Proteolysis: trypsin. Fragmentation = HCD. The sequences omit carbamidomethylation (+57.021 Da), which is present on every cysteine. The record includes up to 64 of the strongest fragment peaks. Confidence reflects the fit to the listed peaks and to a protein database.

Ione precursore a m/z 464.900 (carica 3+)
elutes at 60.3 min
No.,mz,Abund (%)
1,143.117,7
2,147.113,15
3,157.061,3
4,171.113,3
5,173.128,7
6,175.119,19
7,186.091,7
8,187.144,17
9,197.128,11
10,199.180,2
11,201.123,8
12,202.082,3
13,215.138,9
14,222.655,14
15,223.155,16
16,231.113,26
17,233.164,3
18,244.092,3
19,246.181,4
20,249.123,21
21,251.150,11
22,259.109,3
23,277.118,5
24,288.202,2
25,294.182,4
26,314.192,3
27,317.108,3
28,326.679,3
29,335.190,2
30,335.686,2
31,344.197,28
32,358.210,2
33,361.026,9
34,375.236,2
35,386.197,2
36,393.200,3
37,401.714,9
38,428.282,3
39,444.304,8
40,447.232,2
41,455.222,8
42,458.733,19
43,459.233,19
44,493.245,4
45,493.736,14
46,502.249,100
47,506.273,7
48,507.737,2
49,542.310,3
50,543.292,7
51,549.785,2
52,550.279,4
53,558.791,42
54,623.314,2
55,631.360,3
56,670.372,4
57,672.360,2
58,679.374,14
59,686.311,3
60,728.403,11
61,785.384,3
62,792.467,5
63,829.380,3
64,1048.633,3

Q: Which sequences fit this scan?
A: EFLSNDQDIRR
Estimated probability: 0.99

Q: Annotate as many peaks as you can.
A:
ion	m/z
internal LS-CO	173.13
y_1	175.12
internal LS	201.12
internal SN	202.08
y_3^2	222.66
internal DQ	244.09
a_2	249.12
b_2-H2O	259.11
b_2	277.12
y_2-NH3	314.19
internal SND	317.11
y_5-H2O^2	335.19
y_5-NH3^2	335.69
y_5^2	344.20
y_6-NH3^2	393.20
y_6^2	401.71
y_3	444.30
y_7^2	458.73
y_7^2 M+1	459.23
y_8-H2O^2	493.25
y_8-NH3^2	493.74
y_8^2	502.25
y_9-H2O^2	549.79
y_9-NH3^2	550.28
y_9^2	558.79
y_10-H2O^2	623.31
y_6-NH3	785.38

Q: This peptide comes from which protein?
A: Polyhydroxyalkanoic acid system protein (AZI87_04000, A0A162GL73, Bdellovibrio bacteriovorus), residues 23 to 33 (other genes whose proteins hold it: 2).

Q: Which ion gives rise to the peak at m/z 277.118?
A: Assignment for m/z 277.118: b_2, i.e. the first 2 residues (EF), charge 1+.